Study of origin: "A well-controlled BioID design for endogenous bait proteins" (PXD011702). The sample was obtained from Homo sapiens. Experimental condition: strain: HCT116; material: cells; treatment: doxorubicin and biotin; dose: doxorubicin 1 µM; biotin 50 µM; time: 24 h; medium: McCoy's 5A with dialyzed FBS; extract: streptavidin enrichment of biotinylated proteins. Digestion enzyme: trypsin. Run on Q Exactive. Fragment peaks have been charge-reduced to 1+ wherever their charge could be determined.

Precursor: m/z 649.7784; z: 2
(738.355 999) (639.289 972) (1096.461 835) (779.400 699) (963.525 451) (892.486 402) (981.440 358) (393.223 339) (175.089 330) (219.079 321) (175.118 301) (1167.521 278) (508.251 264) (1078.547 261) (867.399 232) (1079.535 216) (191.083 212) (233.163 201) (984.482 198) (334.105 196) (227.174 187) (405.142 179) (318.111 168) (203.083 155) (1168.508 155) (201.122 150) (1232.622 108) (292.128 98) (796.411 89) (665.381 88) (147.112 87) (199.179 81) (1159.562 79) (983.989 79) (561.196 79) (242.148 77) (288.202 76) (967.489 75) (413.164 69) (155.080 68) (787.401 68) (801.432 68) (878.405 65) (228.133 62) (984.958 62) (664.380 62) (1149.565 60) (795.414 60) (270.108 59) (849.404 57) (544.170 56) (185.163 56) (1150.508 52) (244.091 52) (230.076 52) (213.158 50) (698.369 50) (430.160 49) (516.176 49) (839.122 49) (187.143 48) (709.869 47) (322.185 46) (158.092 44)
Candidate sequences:
* MADNEVMDAFR	99%
Mods: none; Molecular formula: C53H83N15O19S2; Theoretical neutral mass: 1297.5431 Da; Precursor mass error: -0.7 ppm; Bonds covered: 10 of 10; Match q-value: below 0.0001; From protein: Transcriptional adapter 3 (TADA3, O75528)
Marked peaks:
m/z 738.355: y6
m/z 639.289: y5
m/z 1096.461: y9
m/z 981.440: y8
m/z 393.223: y3
m/z 175.089: a2
m/z 175.118: y1
m/z 1167.521: y10
m/z 508.251: y4
m/z 867.399: y7
m/z 318.111: b3
m/z 203.083: b2
m/z 561.196: b5
m/z 544.170: b5-NH3
m/z 244.091: int. NE
m/z 230.076: int. DN
m/z 322.185: y2
m/z 158.092: y1-NH3